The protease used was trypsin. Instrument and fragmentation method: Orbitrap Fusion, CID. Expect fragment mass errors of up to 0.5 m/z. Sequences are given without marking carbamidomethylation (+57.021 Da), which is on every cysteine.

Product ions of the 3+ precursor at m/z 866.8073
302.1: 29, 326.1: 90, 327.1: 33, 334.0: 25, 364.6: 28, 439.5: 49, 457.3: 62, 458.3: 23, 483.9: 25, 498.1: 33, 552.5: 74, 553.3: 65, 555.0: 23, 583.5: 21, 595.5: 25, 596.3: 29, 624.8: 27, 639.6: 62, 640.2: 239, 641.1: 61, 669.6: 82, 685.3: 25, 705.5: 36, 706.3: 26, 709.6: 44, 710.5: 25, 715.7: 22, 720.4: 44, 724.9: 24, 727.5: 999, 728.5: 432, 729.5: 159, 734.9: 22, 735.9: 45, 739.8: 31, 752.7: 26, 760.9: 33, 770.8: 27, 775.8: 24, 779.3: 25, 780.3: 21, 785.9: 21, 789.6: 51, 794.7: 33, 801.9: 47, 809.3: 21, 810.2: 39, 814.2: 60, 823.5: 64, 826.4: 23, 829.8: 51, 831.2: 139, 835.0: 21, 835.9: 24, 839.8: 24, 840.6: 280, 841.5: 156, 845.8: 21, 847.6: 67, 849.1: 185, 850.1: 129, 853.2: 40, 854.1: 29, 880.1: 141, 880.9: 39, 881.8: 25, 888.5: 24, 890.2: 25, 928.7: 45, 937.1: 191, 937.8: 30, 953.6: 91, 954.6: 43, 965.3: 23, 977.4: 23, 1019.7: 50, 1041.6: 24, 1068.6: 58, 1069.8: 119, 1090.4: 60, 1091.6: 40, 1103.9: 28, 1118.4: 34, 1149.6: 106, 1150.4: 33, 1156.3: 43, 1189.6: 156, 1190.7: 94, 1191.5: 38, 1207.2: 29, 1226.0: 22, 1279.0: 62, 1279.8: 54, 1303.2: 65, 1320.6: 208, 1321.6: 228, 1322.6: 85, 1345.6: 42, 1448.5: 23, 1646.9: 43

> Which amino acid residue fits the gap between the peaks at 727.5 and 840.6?
Observed difference: 113.1. Matching residue: leucine or isoleucine (L/I). Residue mass: 113.1.

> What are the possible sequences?
AMVPVGNYEEVMPLDILPTQLLR (99%)

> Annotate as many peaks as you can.
| m/z | ion |
|---|---|
| 727.5 | y6 |
| 840.6 | y7 |
| 953.6 | y8 |
| 1068.6 | y9 |
| 1279.0 | y11 |
| 640.2 | y11 2+ |
| 705.5 | y12 2+ |
| 1149.6 | y20 2+ |
| 302.1 | b3 |
| 669.6 | b7 |
| 1189.6 | b11 |
| 1320.6 | b12 |
| 880.1 | b16 2+ |
| 728.5 | y6 M+1 |
| 841.5 | y7 M+1 |
| 954.6 | y8 M+1 |
| 1190.7 | b11 M+1 |
| 1279.8 | y11 M+1 |

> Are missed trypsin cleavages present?
None were missed.

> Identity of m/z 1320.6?
The ion at m/z 1320.6 is b12, corresponding to the first 12 residues (AMVPVGNYEEVM), charge 1+.